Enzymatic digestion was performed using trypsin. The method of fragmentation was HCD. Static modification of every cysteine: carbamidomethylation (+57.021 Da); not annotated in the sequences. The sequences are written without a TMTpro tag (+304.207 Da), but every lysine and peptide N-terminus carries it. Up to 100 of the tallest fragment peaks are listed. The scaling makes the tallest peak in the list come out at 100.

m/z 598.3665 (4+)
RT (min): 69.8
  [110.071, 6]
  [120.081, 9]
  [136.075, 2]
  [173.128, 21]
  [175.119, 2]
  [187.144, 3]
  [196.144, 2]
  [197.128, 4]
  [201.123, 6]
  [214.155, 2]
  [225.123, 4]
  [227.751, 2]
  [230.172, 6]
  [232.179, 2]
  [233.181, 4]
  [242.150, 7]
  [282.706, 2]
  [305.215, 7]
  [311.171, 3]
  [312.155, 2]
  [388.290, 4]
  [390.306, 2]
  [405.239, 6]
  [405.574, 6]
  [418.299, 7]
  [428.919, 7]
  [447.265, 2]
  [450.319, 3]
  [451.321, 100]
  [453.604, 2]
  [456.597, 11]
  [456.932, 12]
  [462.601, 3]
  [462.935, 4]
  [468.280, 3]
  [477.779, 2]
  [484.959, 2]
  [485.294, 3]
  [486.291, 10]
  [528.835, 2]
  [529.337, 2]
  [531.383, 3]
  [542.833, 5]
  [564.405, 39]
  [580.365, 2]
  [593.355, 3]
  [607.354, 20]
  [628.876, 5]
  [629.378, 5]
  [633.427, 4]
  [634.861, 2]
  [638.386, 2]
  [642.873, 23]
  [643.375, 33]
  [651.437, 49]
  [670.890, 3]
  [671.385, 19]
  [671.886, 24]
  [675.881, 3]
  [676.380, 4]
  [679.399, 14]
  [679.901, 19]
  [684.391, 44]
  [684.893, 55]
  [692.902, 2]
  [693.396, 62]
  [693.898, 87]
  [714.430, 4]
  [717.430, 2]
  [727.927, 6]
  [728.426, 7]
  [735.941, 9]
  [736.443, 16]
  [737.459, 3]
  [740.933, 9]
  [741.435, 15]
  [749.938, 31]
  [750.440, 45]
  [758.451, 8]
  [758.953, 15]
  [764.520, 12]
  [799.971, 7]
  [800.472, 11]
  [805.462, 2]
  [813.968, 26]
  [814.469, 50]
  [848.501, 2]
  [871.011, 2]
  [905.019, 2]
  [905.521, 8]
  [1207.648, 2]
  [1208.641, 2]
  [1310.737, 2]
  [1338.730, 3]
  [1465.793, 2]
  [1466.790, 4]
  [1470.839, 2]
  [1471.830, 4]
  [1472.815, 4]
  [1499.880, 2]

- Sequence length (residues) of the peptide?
  Its length is 15 residues.

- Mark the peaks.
  immonium H (110.071) | immonium Y (136.075) | int LS-CO (173.128) | int LS (201.123) | int LQ-CO (214.155) | int LQ (242.150) | y2++ (282.706) | cleaved tag (305.215) | b7+++ (405.239) | b7+++ 13C (405.574) | b8+++ (428.919) | y1 (451.321) | b9+++ (462.601) | b9+++ 13C (462.935) | b1 (468.280) | b5-NH3++ (477.779) | b5++ (486.291) | b6++ (542.833) | y2 (564.405) | b7++ (607.354) | y3-H2O (633.427) | b8++ (642.873) | b8++ 13C (643.375) | y3 (651.437) | b9-H2O++ (684.391) | b9-H2O++ 13C (684.893) | b9++ (693.396) | b9++ 13C (693.898) | b3 (737.459) | b10-H2O++ (740.933) | b10-H2O++ 13C (741.435) | b10++ (749.938) | b10++ 13C (750.440) | y4 (764.520) | b11-NH3++ (805.462) | b11++ (813.968) | b11++ 13C (814.469) | b13-H2O++ (905.019) | b13-NH3++ (905.521)

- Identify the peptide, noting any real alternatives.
  YLRPHLEATLQLSLK (confident)

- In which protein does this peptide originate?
  Importin-5 (IPO5, O00410), residues 250 to 264.

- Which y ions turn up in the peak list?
  y1, y2, y3 and y4.

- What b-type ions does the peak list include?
  b1, b3, b5, b6, b7, b8, b9, b10 and b11.

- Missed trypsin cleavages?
  No.